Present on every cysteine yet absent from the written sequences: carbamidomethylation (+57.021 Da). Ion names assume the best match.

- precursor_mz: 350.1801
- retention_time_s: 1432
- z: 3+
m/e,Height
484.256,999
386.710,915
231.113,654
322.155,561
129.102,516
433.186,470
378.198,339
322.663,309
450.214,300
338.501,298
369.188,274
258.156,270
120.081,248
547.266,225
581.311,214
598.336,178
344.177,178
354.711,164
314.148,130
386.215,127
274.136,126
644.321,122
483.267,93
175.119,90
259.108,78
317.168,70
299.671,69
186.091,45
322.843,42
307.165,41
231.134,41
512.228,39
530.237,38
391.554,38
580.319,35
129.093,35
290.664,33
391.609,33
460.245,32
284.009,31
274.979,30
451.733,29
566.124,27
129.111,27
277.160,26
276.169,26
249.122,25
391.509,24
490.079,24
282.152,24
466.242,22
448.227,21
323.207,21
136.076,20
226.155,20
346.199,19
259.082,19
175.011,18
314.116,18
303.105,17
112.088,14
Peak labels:
y1 +R 175.119
y2 +M(ox) 322.155
y3 +Q 450.214
y4 +P 547.266
y4²⁺ 274.136
y5 +P 644.321
y5²⁺ 322.663
y6²⁺ +K 386.710
y7²⁺ +F 460.245
y7³⁺ 307.165
y2-CH4SO 258.156
y3-CH4SO 386.215
y3-NH3 433.186
y4-CH4SO 483.267
y4-NH3 530.237
y5-CH4SO 580.319
y5-CH4SO²⁺ 290.664
y5-NH3²⁺ 314.148
y6-CH4SO²⁺ 354.711
y6-NH3²⁺ 378.198
y7-NH3²⁺ 451.733
b2-H2O 259.108
b4-H2O 484.256
b5-H2O 581.311
a2 249.122
precursor-H2O³⁺ 344.177
KP internal 226.155
FK internal 276.169
KPP internal 323.207
immonium R-NH3 112.088
immonium F 120.081
Candidates:
1. EFKPPQM(ox)R (99%)
Modified residues: oxidation on M7
Molecular formula: C46H73N13O13S
Cleavages seen: 7 of 7
Protein's organism: Homo sapiens
Measured neutral mass: 1047.518 Da
Stretches of unproven order: none

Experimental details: Sample from Homo sapiens. Protein digestion was performed with trypsin. The experiment used HCD for fragmentation.